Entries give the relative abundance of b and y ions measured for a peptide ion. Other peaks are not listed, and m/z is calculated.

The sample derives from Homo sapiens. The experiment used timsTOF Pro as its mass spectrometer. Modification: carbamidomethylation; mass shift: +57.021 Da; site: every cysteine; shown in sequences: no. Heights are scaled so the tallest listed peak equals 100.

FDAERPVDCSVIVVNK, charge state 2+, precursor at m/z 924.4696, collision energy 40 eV
[261.1557, 47%] [y(2)]
[360.2242, 100%] [y(3)]
[459.2926, 40%] [y(4)]
[572.3766, 47%] [y(5)]
[619.2834, 38%] [b(5)]
[671.4450, 48%] [y(6)]
[815.4046, 19%] [b(7)]
[918.5077, 18%] [y(8)]
[930.4316, 46%] [b(8)]
[1033.5347, 34%] [y(9)]
[1276.5626, 8%] [b(11)]
[1389.6467, 24%] [b(12)]
[1488.7151, 34%] [b(13)]

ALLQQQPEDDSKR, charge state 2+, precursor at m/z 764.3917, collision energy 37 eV
[298.2125, 5%] [b(3)]
[390.2459, 20%] [y(3)]
[426.2711, 46%] [b(4)]
[505.2729, 12%] [y(4)]
[554.3297, 38%] [b(5)]
[620.2998, 100%] [y(5)]
[682.3882, 41%] [b(6)]
[749.3424, 15%] [y(6)]
[846.3952, 67%] [y(7)]
[908.4836, 10%] [b(8)]
[974.4537, 8%] [y(8)]
[1023.5106, 54%] [b(9)]
[1102.5123, 38%] [y(9)]
[1138.5375, 8%] [b(10)]
[1230.5709, 8%] [y(10)]
[1343.6550, 11%] [y(11)]

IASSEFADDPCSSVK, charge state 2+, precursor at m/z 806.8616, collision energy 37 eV
[488.2351, 66%] [b(5)]
[580.2759, 49%] [y(5)]
[635.3035, 39%] [b(6)]
[677.3287, 100%] [y(6)]
[706.3406, 35%] [b(7)]
[792.3557, 68%] [y(7)]
[821.3676, 50%] [b(8)]
[907.3826, 24%] [y(8)]
[936.3945, 54%] [b(9)]
[978.4197, 62%] [y(9)]
[1125.4882, 70%] [y(10)]
[1254.5306, 38%] [y(11)]
[1341.5627, 41%] [y(12)]
[1428.5947, 26%] [y(13)]
[1466.6104, 37%] [b(14)]
[1499.6318, 56%] [y(14)]

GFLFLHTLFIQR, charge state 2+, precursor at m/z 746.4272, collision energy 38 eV
[205.0972, 53%] [b(2)]
[303.1775, 42%] [y(2)]
[318.1812, 83%] [b(3)]
[416.2616, 59%] [y(3)]
[465.2496, 50%] [b(4)]
[563.3300, 24%] [y(4)]
[578.3337, 56%] [b(5)]
[676.4141, 39%] [y(5)]
[715.3926, 49%] [b(6)]
[777.4617, 100%] [y(6)]
[816.4403, 26%] [b(7)]
[914.5207, 48%] [y(7)]
[929.5244, 46%] [b(8)]
[1027.6047, 29%] [y(8)]
[1076.5928, 38%] [b(9)]
[1174.6731, 50%] [y(9)]
[1287.7572, 10%] [y(10)]
[1317.7354, 9%] [b(11)]

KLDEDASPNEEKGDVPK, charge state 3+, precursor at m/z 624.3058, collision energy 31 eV
[242.1863, 37%] [b(2)]
[244.1656, 72%] [y(2)]
[258.1448, 57%] [y(5)++]
[322.1923, 100%] [y(6)++]
[343.2340, 54%] [y(3)]
[357.2133, 34%] [b(3)]
[386.7136, 51%] [y(7)++]
[451.2349, 53%] [y(8)++]
[458.2609, 45%] [y(4)]
[515.2824, 47%] [y(5)]
[550.2487, 91%] [b(10)++]
[556.7828, 88%] [y(10)++]
[600.2988, 68%] [y(11)++]
[601.2828, 43%] [b(5)]
[635.8173, 60%] [y(12)++]
[643.3774, 24%] [y(6)]
[672.3199, 47%] [b(6)]
[693.3308, 8%] [y(13)++]
[757.8521, 94%] [y(14)++]
[759.3519, 97%] [b(7)]
[764.8417, 47%] [b(14)++]
[772.4199, 37%] [y(7)]
[814.3759, 35%] [b(15)++]
[815.3655, 66%] [y(15)++]
[856.4047, 11%] [b(8)]
[871.9076, 29%] [y(16)++]
[901.4625, 19%] [y(8)]
[970.4476, 44%] [b(9)]
[1015.5055, 58%] [y(9)]
[1099.4902, 36%] [b(10)]
[1112.5582, 49%] [y(10)]
[1228.5328, 20%] [b(11)]

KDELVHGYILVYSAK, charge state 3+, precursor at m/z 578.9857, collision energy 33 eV
[218.1499, 8%] [y(2)]
[244.1292, 42%] [b(2)]
[305.1819, 71%] [y(3)]
[361.6952, 39%] [b(6)++]
[373.1718, 29%] [b(3)]
[390.2060, 62%] [b(7)++]
[468.2453, 100%] [y(4)]
[471.7376, 46%] [b(8)++]
[486.2558, 29%] [b(4)]
[528.2797, 18%] [b(9)++]
[567.3137, 68%] [y(5)]
[575.8164, 23%] [y(10)++]
[584.8217, 35%] [b(10)++]
[585.3243, 83%] [b(5)]
[634.3559, 40%] [b(11)++]
[680.3978, 92%] [y(6)]
[722.3832, 14%] [b(6)]
[746.4139, 50%] [y(13)++]
[779.4046, 5%] [b(7)]
[793.4818, 20%] [y(7)]
[794.9221, 29%] [b(14)++]
[803.9274, 11%] [y(14)++]
[942.4680, 23%] [b(8)]
[956.5452, 22%] [y(8)]
[1013.5666, 13%] [y(9)]
[1055.5520, 14%] [b(9)]
[1150.6255, 27%] [y(10)]
[1362.7780, 25%] [y(12)]

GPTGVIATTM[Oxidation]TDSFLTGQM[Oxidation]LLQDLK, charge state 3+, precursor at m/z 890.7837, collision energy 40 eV
[260.1969, 21%] [y(2)]
[313.1506, 30%] [b(4)]
[375.2238, 7%] [y(3)]
[412.2191, 52%] [b(5)]
[503.2824, 44%] [y(4)]
[525.3031, 100%] [b(6)]
[531.2866, 41%] [y(9)++]
[581.8105, 66%] [y(10)++]
[596.3402, 33%] [b(7)]
[616.3665, 52%] [y(5)]
[638.3525, 30%] [y(11)++]
[697.3879, 63%] [b(8)]
[711.8867, 7%] [y(12)++]
[729.4505, 14%] [y(6)]
[798.4356, 15%] [b(9)]
[876.4859, 30%] [y(7)]
[945.4710, 7%] [b(10)]
[987.4816, 17%] [y(17)++]
[1004.5445, 32%] [y(8)]
[1046.5187, 14%] [b(11)]
[1061.5659, 8%] [y(9)]
[1161.5457, 9%] [b(12)]
[1162.6136, 55%] [y(10)]
[1248.5776, 30%] [b(13)]
[1275.6978, 21%] [y(11)]
[1395.6461, 15%] [b(14)]
[1508.7301, 9%] [b(15)]